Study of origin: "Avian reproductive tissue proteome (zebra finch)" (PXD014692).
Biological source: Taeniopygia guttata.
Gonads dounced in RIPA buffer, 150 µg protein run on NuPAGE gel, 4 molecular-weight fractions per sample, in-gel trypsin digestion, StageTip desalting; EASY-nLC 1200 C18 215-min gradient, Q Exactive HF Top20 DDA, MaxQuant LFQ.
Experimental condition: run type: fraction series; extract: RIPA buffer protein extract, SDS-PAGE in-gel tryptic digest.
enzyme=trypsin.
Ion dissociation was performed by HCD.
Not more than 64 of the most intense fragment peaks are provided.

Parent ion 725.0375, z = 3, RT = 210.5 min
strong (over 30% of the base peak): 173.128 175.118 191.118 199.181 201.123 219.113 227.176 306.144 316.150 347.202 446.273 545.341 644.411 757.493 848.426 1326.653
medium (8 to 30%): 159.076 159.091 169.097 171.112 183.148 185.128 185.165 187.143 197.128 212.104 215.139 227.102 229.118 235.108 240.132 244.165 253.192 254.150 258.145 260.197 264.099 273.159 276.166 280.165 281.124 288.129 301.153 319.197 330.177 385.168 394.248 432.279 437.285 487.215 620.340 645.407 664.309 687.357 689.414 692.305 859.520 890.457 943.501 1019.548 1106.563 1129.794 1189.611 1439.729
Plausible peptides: {"FASLSDLIGYYSHVSC(+57.02)LLK": "99%"}
PTMs: carbamidomethylation on C16 | Elemental formula: C100H153N23O29S | Mass error: -0.9 ppm | Share of listed intensity explained: 27% | Cleavages seen: 9 of 18 | From protein: Ras GTPase-activating protein 1 (RASA1, H0YSF7) | Location: 195-213 | Organism: Taeniopygia guttata | Neutral mass: 2172.091 Da | Order not fixed by the main ion series: F1-A2, L4-L7, G9-Y10, S12-V14, S15-C16, L18-K19
What each peak is:
mz,ion
260.197,y(2)
187.143,y(3)^2+
620.340,y(5)
943.501,y(8)
1106.563,y(9)
1326.653,y(11)
1439.729,y(12)
219.113,b(2)
306.144,b(3)
191.118,a(2)
316.150,LSD internal